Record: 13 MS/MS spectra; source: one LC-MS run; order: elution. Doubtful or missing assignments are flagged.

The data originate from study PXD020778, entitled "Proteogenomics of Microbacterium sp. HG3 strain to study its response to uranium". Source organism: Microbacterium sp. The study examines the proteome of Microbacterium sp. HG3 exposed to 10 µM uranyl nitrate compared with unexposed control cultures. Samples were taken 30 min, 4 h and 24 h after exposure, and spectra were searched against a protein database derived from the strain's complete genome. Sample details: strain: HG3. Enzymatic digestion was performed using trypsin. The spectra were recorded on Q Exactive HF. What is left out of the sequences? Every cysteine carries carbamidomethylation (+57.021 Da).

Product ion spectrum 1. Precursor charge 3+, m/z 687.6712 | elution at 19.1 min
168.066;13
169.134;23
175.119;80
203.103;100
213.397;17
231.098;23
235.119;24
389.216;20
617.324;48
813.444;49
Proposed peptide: TEPHERPQDGTPVIDVDR (fairly confident, 90%)
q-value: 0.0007
Measured neutral mass: 2059.992 Da
Peak labels:
175.119  y1
389.216  y3
617.324  y5
813.444  y7
231.098  b2
203.103  a2
235.119  int PH

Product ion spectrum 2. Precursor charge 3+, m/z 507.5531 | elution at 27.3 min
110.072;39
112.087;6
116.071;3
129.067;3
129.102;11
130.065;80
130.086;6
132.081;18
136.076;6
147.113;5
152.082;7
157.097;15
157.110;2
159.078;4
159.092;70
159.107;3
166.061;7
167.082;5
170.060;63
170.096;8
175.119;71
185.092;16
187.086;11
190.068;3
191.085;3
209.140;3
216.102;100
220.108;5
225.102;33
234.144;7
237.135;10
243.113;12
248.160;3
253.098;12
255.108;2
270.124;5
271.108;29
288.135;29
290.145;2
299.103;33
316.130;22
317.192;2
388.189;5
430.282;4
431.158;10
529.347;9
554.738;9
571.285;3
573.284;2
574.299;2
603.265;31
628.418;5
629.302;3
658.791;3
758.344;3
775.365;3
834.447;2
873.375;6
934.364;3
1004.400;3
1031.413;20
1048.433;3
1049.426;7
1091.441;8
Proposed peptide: WEPSMDEAERDR (fairly confident, 90%)
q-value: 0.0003
Measured neutral mass: 1519.637 Da
Peak labels:
175.119  y1
290.145  y2
775.365  y6
388.189  y6++
554.738  y9++
603.265  y10++
316.130  b2
157.110  y1-H2O
629.302  y5-NH3
758.344  y6-NH3
873.375  y7-NH3
1091.441  y9-NH3
288.135  a2
431.158  int PSMD
112.087  Imm-R-NH3
159.092  Imm-W

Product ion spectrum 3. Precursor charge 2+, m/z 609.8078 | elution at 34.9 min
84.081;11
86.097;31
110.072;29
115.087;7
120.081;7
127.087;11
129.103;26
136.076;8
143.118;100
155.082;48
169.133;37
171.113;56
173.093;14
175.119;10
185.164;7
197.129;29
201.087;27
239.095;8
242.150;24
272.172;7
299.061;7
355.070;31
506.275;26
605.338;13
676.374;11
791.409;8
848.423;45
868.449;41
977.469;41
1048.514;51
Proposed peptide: AVAEGDAVFSPR (confident, 99%)
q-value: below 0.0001
Measured neutral mass: 1217.601 Da
Peak labels:
175.119  y1
272.172  y2
506.275  y4
605.338  y5
676.374  y6
791.409  y7
848.423  y8
977.469  y9
1048.514  y10
171.113  b2
242.150  b3
143.118  a2
173.093  int AE-CO
201.087  int AE
120.081  Imm-F

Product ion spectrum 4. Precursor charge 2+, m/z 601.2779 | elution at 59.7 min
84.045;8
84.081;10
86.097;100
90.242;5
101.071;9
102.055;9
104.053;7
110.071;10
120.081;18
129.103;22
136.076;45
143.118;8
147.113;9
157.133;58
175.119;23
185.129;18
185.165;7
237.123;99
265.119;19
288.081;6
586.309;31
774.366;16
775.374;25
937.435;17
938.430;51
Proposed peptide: TYYGMPAWGR (fairly confident, 90%)
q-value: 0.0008
Measured neutral mass: 1200.541 Da
Peak labels:
175.119  y1
586.309  y5
774.366  y7
937.435  y8
265.119  b2
237.123  a2
104.053  Imm-M
136.076  Imm-Y

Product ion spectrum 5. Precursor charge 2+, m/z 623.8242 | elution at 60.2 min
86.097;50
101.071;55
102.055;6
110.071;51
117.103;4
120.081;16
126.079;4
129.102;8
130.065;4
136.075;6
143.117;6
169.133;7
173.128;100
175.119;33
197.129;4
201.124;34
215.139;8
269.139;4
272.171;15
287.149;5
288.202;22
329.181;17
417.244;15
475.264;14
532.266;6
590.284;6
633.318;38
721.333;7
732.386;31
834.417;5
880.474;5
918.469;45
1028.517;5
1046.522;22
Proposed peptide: TVQWVTDELR (confident, 99%)
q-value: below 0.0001
Measured neutral mass: 1245.634 Da
Peak labels:
175.119  y1
288.202  y2
417.244  y3
532.266  y4
633.318  y5
732.386  y6
918.469  y7
1046.522  y8
201.124  b2
329.181  b3
1028.517  y8-H2O
173.128  a2
86.097  Imm-L/I
101.071  Imm-Q
102.055  Imm-E

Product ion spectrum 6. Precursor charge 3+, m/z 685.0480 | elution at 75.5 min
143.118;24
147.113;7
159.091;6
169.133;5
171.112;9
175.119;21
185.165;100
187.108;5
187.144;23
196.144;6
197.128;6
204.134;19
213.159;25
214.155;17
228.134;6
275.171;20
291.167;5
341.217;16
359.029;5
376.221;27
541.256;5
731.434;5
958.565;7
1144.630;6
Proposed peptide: unassigned
Measured neutral mass: 2052.122 Da

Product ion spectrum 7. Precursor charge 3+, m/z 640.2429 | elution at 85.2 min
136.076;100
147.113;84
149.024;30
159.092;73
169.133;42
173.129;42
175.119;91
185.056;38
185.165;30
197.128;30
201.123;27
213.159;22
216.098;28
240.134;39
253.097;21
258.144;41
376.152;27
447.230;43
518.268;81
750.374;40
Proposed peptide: no peptide assigned
Measured neutral mass: 1917.707 Da

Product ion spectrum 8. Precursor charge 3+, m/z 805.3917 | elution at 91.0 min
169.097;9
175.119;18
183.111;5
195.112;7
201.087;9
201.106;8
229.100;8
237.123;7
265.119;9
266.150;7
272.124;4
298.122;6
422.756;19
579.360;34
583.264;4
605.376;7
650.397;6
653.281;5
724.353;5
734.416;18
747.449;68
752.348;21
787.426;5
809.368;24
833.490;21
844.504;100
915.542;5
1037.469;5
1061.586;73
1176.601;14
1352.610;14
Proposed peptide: none found
Measured neutral mass: 2413.153 Da
Seems to contain ions of: HGHGTYVGPMSLDPMVEALVFR (3+, m/z 805.06): y1 175.119, y5 605.376, b6 653.281, y6 734.416, b7 752.348, b8 809.368, y7 833.490, b10 1037.469, y9 1061.586, y10 1176.601, b13 1352.610

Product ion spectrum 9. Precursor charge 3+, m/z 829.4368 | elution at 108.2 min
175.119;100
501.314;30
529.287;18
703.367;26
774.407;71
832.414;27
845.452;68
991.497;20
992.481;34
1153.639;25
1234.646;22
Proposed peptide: AGLLHAYLSGLGVEIM[+15.9949]AASDNVLR (fairly confident, 90%)
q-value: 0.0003
Measured neutral mass: 2485.289 Da
Peak labels:
175.119  y1
501.314  y4
703.367  y6
774.407  y7
845.452  y8
992.481  y9
1153.639  b12

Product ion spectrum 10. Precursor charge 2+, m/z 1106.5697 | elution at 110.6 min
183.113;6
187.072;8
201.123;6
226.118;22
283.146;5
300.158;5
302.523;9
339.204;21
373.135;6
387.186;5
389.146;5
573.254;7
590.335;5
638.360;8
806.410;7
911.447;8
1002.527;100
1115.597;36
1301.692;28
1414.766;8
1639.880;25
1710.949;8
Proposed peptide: LSADADPQLWIPVTDSLGWK (fairly confident, 90%)
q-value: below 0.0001
Measured neutral mass: 2211.125 Da
Peak labels:
590.335  y5
806.410  y7
1002.527  y9
1115.597  y10
1301.692  y11
1414.766  y12
1639.880  y14
201.123  b2
387.186  b4
573.254  b6
911.447  b9
183.113  b2-H2O
187.072  int AD
226.118  int PQ
339.204  int PQL
373.135  int ADAD

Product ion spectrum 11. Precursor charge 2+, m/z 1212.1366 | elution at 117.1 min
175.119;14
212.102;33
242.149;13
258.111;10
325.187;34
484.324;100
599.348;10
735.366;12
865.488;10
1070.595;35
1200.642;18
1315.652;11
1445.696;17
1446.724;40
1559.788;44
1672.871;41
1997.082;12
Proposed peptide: GLAADPNILLMDEPFGAVDPIVR (fairly confident, 90%)
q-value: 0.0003
Measured neutral mass: 2422.259 Da
Peak labels:
175.119  y1
484.324  y4
599.348  y5
1070.595  y10
1445.696  y13
242.149  b3
865.488  b9
735.366  b8-NH3
212.102  int PN
325.187  int PNI

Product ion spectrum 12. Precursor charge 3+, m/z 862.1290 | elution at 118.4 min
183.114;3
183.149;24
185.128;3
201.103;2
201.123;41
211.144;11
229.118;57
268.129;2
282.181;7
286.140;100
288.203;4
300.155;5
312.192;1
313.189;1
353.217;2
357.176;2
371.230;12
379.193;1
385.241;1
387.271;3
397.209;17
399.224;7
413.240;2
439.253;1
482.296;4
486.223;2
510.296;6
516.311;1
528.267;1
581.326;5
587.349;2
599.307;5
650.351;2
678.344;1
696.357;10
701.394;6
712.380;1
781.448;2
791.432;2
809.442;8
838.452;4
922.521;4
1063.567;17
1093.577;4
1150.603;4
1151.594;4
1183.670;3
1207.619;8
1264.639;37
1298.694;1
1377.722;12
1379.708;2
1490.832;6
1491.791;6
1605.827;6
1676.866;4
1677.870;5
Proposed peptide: DLGIPIADLADLIGGSPQHNAEVLR (confident, 99%)
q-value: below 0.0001
Measured neutral mass: 2583.365 Da
Peak labels:
288.203  y2
387.271  y3
516.311  y4
587.349  y5
701.394  y6
838.452  y7
1063.567  y9
1150.603  y10
1207.619  y11
1264.639  y12
1377.722  y13
1605.827  y15
1676.866  y16
1093.577  y21++
229.118  b2
286.140  b3
399.224  b4
268.129  b3-H2O
201.123  a2
371.230  a4
183.149  int IP-CO
185.128  int IA
211.144  int IP
282.181  int PIA
300.155  int IAD
397.209  int PIAD
413.240  int IADL
510.296  int PIADL
581.326  int PIADLA
1677.870  y16 M+1

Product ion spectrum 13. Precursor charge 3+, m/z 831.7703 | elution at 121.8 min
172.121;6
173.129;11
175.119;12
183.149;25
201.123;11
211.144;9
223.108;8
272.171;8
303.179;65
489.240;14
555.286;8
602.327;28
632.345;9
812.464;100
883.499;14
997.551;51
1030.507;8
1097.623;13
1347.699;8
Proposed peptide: GVFTNIVSETVSYVNAPLLADQR (fairly confident, 90%)
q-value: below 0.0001
Measured neutral mass: 2492.289 Da
Peak labels:
175.119  y1
303.179  y2
489.240  y4
602.327  y5
812.464  y7
883.499  y8
997.551  y9
632.345  b6
173.129  int TV-CO
183.149  int PL-CO
201.123  int TV
211.144  int PL